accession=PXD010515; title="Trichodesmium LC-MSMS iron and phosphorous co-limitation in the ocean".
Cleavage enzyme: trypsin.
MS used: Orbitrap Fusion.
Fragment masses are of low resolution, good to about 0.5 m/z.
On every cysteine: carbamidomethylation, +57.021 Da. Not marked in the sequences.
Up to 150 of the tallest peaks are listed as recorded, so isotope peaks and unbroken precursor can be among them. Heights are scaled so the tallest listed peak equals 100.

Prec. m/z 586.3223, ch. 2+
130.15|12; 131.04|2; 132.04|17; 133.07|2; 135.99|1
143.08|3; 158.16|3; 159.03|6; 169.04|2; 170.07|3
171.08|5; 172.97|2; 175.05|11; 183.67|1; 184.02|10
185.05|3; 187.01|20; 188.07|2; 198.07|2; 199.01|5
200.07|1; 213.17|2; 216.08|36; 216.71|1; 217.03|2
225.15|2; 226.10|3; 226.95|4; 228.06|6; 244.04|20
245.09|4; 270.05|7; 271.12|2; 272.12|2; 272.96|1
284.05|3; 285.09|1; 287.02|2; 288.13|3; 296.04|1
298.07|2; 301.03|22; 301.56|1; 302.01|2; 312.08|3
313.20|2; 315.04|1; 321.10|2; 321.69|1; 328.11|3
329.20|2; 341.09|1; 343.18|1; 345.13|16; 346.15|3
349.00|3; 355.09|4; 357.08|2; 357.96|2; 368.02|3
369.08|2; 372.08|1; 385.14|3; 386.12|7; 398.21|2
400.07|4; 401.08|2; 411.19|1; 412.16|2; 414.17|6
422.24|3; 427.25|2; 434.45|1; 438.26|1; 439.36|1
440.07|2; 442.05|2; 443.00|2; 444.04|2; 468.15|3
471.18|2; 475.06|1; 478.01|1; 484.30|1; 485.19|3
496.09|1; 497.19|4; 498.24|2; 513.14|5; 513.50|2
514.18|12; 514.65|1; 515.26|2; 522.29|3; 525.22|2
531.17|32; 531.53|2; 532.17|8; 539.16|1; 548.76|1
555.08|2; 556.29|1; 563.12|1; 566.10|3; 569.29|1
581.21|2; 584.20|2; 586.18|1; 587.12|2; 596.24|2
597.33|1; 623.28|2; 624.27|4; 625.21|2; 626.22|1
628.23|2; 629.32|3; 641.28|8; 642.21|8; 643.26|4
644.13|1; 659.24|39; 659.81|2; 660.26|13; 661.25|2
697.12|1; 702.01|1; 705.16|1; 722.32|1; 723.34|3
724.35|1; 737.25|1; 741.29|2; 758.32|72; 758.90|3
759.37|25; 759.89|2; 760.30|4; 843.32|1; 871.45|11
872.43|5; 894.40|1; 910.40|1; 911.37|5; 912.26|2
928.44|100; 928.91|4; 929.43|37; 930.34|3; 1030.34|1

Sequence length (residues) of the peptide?
Number of residues: 10.

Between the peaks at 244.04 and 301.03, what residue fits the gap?
The step is 56.99; glycine (G) has residue mass 57.02 and matches it.

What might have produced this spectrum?
GWGLVQWGLR
Estimated probability: 0.99
Could also be: -

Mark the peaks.
175.05: y1, 288.13: y2, 345.13: y3, 531.17: y4, 659.24: y5, 758.32: y6, 871.45: y7, 928.44: y8, 244.04: b2, 301.03: b3, 414.17: b4, 641.28: b6, 328.11: y3-17, 514.18: y4-17, 741.29: y6-17, 226.10: b2-18, 624.27: b6-17, 216.08: a2, 386.12: a4, 485.19: a5, 159.03: imm W, 872.43: y7+i